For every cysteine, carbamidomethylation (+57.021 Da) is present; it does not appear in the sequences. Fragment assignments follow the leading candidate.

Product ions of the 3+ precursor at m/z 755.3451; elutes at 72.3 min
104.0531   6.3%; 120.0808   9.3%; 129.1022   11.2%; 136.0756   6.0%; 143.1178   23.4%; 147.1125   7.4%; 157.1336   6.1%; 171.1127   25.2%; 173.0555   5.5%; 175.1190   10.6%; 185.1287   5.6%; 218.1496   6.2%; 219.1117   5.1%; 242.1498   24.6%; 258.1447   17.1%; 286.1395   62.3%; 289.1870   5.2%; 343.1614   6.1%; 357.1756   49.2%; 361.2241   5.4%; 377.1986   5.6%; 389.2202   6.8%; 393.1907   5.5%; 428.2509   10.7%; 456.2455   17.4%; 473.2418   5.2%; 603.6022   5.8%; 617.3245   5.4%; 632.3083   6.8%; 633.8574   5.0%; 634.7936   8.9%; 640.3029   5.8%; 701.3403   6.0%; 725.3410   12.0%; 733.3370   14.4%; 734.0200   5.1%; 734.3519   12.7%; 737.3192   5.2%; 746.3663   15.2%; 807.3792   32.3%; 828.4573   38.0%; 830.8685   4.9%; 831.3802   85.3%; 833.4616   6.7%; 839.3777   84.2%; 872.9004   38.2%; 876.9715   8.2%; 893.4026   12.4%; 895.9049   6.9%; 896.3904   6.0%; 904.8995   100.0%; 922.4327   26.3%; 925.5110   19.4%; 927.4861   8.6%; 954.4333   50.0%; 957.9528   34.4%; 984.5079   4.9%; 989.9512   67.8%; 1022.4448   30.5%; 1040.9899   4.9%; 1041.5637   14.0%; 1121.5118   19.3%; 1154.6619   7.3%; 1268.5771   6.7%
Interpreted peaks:
ion	m/z
y1	175.1190
y3	377.1986
y7	737.3192
y12++	632.3083
y14++	725.3410
y16++	831.3802
y17++	904.8995
y18++	954.4333
y19++	989.9512
b2	173.0555
b3	286.1395
b4	357.1756
b5	456.2455
y17-CH4SO++	872.9004
y17-NH3++	896.3904
y18-CH4SO++	922.4327
y19-CH4SO++	957.9528
a3	258.1447
a5	428.2509
internal-GI-CO	143.1178
internal-IA-CO	157.1336
internal-GI	171.1127
internal-IA	185.1287
internal-GIA	242.1498
Imm-M	104.0531
Candidate sequences: {"DGIAVM[Oxidation]PDADRGAELTGSDMAR": "65%", "DGIAVMPDADRGAELTGSDM[Oxidation]AR": "25%"}
Same sequence; the site is what is uncertain.
Precursor neutral mass: 2263.013 Da

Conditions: The proteins underwent trypsin digestion. Note that the data were acquired on Orbitrap Exploris 480 with HCD fragmentation.